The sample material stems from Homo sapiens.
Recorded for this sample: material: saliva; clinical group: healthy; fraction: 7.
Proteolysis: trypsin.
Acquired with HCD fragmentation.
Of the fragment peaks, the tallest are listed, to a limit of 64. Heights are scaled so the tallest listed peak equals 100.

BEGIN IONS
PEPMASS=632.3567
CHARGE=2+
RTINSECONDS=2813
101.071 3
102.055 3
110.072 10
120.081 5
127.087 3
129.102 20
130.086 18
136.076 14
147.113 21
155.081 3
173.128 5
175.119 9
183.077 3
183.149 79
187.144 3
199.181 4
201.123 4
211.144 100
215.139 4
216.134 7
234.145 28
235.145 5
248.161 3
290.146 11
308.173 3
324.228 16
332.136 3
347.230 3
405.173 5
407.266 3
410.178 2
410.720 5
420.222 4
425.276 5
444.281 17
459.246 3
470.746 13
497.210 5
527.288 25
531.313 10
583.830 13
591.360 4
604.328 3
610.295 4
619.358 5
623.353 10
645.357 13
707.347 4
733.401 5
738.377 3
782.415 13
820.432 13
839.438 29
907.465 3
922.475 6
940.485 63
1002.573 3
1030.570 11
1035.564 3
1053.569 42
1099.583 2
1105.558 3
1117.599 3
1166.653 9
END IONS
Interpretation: PLITGHNSPLSK, 0.99
PTMs: none
Intensity explained: 87%
Backbone bonds with an ion: 11 of 11
Protein match: Chitinase-3-like protein 2 (CHI3L2, Q15782)
Position in protein: 221-232
Neutral mass: 1262.699 Da
Labelled peaks:
147.11  y1
234.15  y2
347.23  y3
444.28  y4
531.31  y5
645.36  y6
782.42  y7
839.44  y8
420.22  y8²⁺
940.49  y9
470.75  y9²⁺
1053.57  y10
527.29  y10²⁺
1166.65  y11
583.83  y11²⁺
211.14  b2
324.23  b3
425.28  b4
619.36  b6
733.40  b7
820.43  b8
410.72  b8²⁺
459.25  b9²⁺
1030.57  b10
1117.60  b11
129.10  y1-H2O
130.09  y1-NH3
216.13  y2-H2O
922.48  y9-H2O
1035.56  y10-H2O
407.27  b4-H2O
1099.58  b11-H2O
183.15  a2
591.36  a6
1002.57  a10
623.35  parent-H2O²⁺
173.13  internal-LS-CO
187.14  internal-IT-CO
201.12  internal-LS
215.14  internal-IT
410.18  internal-TGHN
110.07  Imm-H